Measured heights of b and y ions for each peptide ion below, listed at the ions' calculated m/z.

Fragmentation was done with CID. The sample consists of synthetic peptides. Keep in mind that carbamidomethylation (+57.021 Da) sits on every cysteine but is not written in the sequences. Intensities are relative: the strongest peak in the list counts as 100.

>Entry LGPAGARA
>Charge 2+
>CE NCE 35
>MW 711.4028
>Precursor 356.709
171.113/2 [b2]
268.166/1 [b3]
271.656/100 [y6++]
300.167/6 [y7++]
312.185/5 [b7++]
317.193/1 [y3]
339.203/7 [b4]
374.215/10 [y4]
445.252/2 [y5]
542.305/5 [y6]
599.326/3 [y7]
$$$$

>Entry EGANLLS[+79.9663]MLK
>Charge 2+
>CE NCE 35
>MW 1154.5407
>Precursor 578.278
187.071/6 [b2]
258.108/6 [b3]
260.197/17 [y2]
336.164/2 [y5++]
372.151/4 [b4]
391.237/15 [y3]
392.706/2 [y6++]
449.727/13 [y7++]
485.235/41 [b5]
513.756/23 [y9++]
558.236/100 [y4]
598.320/7 [b6]
671.320/63 [y5]
765.318/5 [b7]
784.404/21 [y6]
896.358/14 [b8]
898.447/9 [y7]
969.484/3 [y8]
1009.442/16 [b9]
1026.505/14 [y9]
$$$$

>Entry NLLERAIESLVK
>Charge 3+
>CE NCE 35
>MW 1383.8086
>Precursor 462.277
228.134/7 [b2]
341.218/3 [b3]
446.297/1 [y4]
522.806/9 [y9++]
575.340/3 [y5]
579.348/100 [y10++]
635.890/3 [y11++]
$$$$

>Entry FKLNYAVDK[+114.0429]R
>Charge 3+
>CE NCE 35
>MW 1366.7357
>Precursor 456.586
175.119/5 [y1]
209.132/18 [y2++]
266.646/6 [y3++]
276.171/12 [b2]
316.180/34 [y4++]
333.684/7 [b5++]
351.698/10 [y5++]
369.203/39 [b6++]
389.255/3 [b3]
417.257/35 [y2]
418.737/65 [b7++]
433.230/3 [y6++]
476.250/16 [b8++]
490.251/5 [y7++]
503.298/2 [b4]
532.284/97 [y3]
546.793/30 [y8++]
597.319/8 [b9++]
610.841/5 [y9++]
631.352/100 [y4]
666.361/16 [b5]
702.389/6 [y5]
737.398/31 [b6]
836.466/2 [b7]
951.493/10 [b8]
$$$$